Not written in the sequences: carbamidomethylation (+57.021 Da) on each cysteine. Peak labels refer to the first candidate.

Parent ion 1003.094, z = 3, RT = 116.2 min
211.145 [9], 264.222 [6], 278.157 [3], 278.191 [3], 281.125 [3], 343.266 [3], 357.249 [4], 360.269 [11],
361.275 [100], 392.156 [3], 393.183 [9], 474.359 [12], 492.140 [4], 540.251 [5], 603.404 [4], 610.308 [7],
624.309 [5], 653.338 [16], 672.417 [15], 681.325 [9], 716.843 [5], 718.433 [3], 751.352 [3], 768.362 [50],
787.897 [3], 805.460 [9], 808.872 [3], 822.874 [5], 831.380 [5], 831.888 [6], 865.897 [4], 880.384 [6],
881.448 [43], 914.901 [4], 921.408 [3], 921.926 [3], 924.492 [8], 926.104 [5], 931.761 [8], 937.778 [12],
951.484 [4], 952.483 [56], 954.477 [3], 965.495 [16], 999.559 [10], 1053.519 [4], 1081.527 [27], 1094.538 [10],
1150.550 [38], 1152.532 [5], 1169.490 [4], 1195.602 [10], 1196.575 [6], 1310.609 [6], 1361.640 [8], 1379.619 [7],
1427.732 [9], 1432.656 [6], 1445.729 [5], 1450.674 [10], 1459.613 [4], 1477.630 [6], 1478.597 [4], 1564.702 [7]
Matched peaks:
ion	m/z
y3	361.275
b8	952.483
b6	768.362
b7	881.448
b10-H3PO4	1150.550
b9	1081.527
y8	965.495
b5	653.338
y4	474.359
y13-H3PO4	1450.674
y9	1094.538
internal-IP	211.145
b12-H3PO4²⁺	681.325
b3	393.183
y7	805.460
b12-H3PO4	1361.640
a8	924.492
y12-H3PO4	1379.619
y14-H3PO4	1564.702
y15-H3PO4²⁺ iso1	831.888
y11	1310.609
y2	264.222
y15-H3PO4²⁺	831.380
b13-H3PO4²⁺	716.843
b4	540.251
b11-H3PO4²⁺	624.309
y5	603.404
internal-ECSD	492.140
b12	1459.613
y6	718.433
y3-H2O	343.266
b2	278.157
Sequence: R[+6.0201]DDFLDLAES[+79.9663]PNAS[+79.9663]DTECSDEIPLK[+4.0251] [secure]
Chemical formula: C112[13C]6H183[2H]4N31O54P2S
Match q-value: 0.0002
Protein: GRAM domain-containing protein 4 (GRAMD4, Q6IC98)
Taxon: Homo sapiens
Precursor neutral mass: 3006.260 Da
Residues whose order the peaks leave open: R1-D2, S10-N12, A13-S14, D15-T16, L24-K25

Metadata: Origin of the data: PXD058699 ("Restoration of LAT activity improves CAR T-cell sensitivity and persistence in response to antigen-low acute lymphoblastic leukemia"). This sample is of Homo sapiens origin. The sample: strain: Jurkat (CD22BBz CAR clone) co-incubated with NALM6; material: cells; time: 15 min co-incubation; extract: phosphopeptides (TiO2 and Fe-NTA enrichment); fraction: high pH fraction 6. The protease here was trypsin. Fragmentation was carried out by HCD, with Q Exactive HF-X as the instrument.